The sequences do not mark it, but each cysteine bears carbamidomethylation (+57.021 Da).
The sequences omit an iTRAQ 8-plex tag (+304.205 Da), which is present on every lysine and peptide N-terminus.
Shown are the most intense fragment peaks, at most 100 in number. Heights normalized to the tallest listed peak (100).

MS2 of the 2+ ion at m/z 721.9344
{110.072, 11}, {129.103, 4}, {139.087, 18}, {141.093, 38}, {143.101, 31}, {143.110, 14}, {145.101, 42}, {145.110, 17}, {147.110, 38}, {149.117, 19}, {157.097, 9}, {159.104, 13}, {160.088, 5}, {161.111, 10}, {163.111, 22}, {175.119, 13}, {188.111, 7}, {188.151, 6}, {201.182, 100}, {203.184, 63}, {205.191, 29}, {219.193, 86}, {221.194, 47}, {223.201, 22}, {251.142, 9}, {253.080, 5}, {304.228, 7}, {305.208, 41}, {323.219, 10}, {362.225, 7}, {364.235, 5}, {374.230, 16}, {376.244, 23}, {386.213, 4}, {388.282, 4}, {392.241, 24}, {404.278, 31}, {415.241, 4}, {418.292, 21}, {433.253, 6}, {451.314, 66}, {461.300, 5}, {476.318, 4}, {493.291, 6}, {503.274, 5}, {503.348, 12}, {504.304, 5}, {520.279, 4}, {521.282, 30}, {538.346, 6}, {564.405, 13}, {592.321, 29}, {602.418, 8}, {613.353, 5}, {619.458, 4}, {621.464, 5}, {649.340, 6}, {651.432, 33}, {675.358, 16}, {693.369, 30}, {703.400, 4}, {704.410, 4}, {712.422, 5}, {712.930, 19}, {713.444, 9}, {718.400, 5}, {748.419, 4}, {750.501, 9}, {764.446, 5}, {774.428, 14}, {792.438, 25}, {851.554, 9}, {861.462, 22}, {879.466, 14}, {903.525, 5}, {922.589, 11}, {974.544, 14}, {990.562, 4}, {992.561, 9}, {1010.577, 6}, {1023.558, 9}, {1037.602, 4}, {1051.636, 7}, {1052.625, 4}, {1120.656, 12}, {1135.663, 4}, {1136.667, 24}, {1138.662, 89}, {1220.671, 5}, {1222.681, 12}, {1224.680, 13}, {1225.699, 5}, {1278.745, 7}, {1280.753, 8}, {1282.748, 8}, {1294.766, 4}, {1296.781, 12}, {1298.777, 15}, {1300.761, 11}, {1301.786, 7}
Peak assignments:
* 451.314 = y1
* 564.405 = y2
* 651.432 = y3
* 750.501 = y4
* 851.554 = y5
* 922.589 = y6
* 1051.636 = y7
* 392.241 = b1
* 521.282 = b2
* 592.321 = b3
* 693.369 = b4
* 792.438 = b5
* 879.466 = b6
* 992.561 = b7
* 503.274 = b2-H2O
* 675.358 = b4-H2O
* 774.428 = b5-H2O
* 861.462 = b6-H2O
* 974.544 = b7-H2O
* 493.291 = a2
* 764.446 = a5
* 712.930 = prec-H2O 2+
Potential peptides:
  SEATVSLK | almost certain, 99%
Molecular formula: C49[13C]14H111N15[15N]2O20
Calculated monoisotopic mass: 1441.8602 Da
Precursor mass error: -4.1 ppm
Matched intensity: 25%
Cleavages seen: 7 of 7
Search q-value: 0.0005
From protein: VWFA domain-containing protein (C7M84_015310, A0A423SR26)
Precursor neutral mass: 1441.854 Da
Specificity: one end was not made by the enzyme
Order not fixed by the main ion series: none

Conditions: Source organism: Penaeus vannamei. The digest was prepared with trypsin. Acquisition was done on Q Exactive HF.